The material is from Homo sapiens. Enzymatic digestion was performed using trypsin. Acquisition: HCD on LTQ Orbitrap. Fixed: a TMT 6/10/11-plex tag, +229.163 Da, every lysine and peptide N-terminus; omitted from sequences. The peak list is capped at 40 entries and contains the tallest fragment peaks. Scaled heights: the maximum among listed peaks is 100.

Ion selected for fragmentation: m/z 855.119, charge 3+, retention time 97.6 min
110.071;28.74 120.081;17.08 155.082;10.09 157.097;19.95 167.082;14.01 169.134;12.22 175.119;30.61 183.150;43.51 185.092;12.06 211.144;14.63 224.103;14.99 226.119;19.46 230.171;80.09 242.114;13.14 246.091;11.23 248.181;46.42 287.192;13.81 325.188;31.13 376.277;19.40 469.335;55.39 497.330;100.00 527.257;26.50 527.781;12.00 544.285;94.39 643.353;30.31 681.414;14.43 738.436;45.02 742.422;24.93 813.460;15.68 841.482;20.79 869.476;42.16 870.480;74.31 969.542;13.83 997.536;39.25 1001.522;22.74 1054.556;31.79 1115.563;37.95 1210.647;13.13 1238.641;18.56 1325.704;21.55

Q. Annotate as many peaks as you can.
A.
ion	m/z
y1	175.119
y5	544.285
y6	643.353
y7	742.422
y8	813.460
y9	870.480
y10	1001.522
y11	1115.563
y13	1325.704
b1	287.192
b3	497.330
b5	681.414
b6	738.436
b7	869.476
b8	997.536
b9	1054.556
b11	1238.641
y5-NH3	527.257
y12-H2O	1210.647
a3	469.335
a7	841.482
a8	969.542
internal-GP	155.082
internal-PS-CO	157.097
internal-PS-H2O	167.082
internal-PI-CO	183.150
internal-PS	185.092
internal-PI	211.144
internal-PSG-H2O	224.103
internal-PQ	226.119
internal-PSG	242.114
internal-NM	246.091
internal-PIN	325.188
intact tag	230.171

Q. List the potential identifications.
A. GPIPSGMQGPSPINMGAVVPQGSR, 0.99

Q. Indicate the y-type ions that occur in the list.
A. y1, y5, y6, y7, y8, y9, y10, y11 and y13.

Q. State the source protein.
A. Cleavage stimulation factor subunit 2 (CSTF2, P33240), residues 476 to 499.